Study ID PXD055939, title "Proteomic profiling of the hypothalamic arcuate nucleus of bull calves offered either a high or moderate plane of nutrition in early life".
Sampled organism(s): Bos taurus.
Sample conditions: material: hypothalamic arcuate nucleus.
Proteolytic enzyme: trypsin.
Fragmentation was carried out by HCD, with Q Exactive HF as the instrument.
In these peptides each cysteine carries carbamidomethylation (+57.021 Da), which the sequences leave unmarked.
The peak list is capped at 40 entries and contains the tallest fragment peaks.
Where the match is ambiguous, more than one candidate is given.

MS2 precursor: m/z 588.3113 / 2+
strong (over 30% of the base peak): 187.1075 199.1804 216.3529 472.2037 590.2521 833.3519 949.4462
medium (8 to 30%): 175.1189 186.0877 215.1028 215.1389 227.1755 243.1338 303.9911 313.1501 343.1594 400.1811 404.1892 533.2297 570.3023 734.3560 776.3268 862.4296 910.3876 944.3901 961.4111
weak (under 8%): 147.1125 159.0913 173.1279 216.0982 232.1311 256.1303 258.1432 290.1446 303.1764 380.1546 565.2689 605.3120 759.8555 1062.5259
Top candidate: LISQESEIEK - almost certain, 99%
PTMs: none
Mass error: -0.1 ppm
Intensity explained: 22%
Cleavages seen: 5 of 9
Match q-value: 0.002
Protein: Excitatory amino acid transporter 1 (SLC1A3, P46411)
Protein positions: 525-534
Measured neutral mass: 1174.608 Da
Termini: one end was not made by the enzyme
Order taken from the database: S3-Q4, S6-E9
Peak labels: y8 at 949.45, a2 at 199.18, b2 at 227.18, y6 at 734.36, y5 at 605.31, y2-H2O at 258.14, y1 at 147.11, y9 at 1062.53